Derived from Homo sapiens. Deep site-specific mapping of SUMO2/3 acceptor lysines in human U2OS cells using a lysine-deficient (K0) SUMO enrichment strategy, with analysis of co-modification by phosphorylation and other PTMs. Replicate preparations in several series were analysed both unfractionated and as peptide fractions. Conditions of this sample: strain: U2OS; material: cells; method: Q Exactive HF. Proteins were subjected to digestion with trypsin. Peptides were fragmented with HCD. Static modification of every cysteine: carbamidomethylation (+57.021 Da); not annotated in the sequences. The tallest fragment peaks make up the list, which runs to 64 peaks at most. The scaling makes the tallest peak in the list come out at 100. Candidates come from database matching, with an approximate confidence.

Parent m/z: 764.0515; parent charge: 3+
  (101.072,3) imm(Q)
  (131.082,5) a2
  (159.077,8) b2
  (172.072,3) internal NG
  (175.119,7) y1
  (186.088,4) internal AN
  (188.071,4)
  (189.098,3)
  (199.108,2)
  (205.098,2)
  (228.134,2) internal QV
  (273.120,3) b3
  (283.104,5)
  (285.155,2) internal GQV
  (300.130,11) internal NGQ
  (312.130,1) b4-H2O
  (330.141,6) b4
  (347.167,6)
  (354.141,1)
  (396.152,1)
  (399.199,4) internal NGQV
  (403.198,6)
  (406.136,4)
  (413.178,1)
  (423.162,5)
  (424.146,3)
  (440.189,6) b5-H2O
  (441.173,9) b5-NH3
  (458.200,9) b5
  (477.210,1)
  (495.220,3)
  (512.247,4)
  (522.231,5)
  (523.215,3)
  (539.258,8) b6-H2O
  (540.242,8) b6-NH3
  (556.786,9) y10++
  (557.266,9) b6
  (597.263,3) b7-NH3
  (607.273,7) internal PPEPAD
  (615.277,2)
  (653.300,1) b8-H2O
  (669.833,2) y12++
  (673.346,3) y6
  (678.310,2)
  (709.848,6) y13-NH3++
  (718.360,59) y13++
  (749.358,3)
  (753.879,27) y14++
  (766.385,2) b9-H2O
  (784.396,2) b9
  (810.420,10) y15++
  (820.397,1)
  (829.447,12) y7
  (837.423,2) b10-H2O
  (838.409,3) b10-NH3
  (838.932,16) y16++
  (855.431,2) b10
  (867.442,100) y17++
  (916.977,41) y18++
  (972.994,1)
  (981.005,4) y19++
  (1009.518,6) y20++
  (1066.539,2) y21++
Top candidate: SANGQVGGLAPPEPADRPCAGLR (99%)
Mass error: +1.9 ppm
Matched intensity: 86%
Backbone bonds with an ion: 14 of 22
Protein match: Zinc finger protein 423 (ZNF423, Q2M1K9)
Protein positions: 1099-1121
Species: Homo sapiens
Order not fixed by the main ion series: S1-A2, P12-E13, P14-D16, P18-L22